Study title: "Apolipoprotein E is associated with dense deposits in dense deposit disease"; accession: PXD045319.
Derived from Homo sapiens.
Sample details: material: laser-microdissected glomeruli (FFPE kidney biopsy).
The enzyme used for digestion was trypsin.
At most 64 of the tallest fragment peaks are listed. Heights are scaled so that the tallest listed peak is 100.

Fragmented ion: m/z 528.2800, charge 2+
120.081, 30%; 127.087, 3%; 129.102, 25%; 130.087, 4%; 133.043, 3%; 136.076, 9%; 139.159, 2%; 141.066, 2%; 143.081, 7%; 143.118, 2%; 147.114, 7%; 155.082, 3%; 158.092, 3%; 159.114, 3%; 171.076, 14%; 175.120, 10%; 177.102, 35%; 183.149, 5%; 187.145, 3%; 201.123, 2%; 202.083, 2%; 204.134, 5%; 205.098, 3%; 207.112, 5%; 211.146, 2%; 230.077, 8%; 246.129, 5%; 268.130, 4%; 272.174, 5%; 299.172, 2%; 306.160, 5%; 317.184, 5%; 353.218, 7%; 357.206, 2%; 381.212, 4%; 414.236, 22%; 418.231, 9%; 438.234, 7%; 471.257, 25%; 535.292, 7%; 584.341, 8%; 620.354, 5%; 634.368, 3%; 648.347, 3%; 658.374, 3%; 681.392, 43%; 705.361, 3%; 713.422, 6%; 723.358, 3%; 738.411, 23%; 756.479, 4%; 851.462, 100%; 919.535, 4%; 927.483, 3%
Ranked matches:
  GFP(+15.99)GPLGPP(+15.99)GK (prob. 0.75)
What each peak is: {"imm(F)": 120.08, "int(GP-CO)": 127.09, "y(1)-H2O+": 129.10, "y(1)-NH3+": 130.09, "int(P(+15.99)G-CO)": 143.08, "y(1)+": 147.11, "int(GP)": 155.08, "int(P(+15.99)G)": 171.08, "a(2)+": 177.10, "int(PL-CO)": 183.15, "y(2)+": 204.13, "b(2)+": 205.10, "int(PL)": 211.15, "int(P(+15.99)GP)": 268.13, "y(3)-H2O+": 299.17, "y(3)+": 317.18, "int(P(+15.99)GPL)": 381.21, "y(4)+": 414.24, "int(P(+15.99)GPLG)": 438.23, "y(5)+": 471.26, "int(P(+15.99)GPLGP)": 535.29, "y(6)+": 584.34, "y(7)+": 681.39, "y(8)+": 738.41, "y(9)+": 851.46}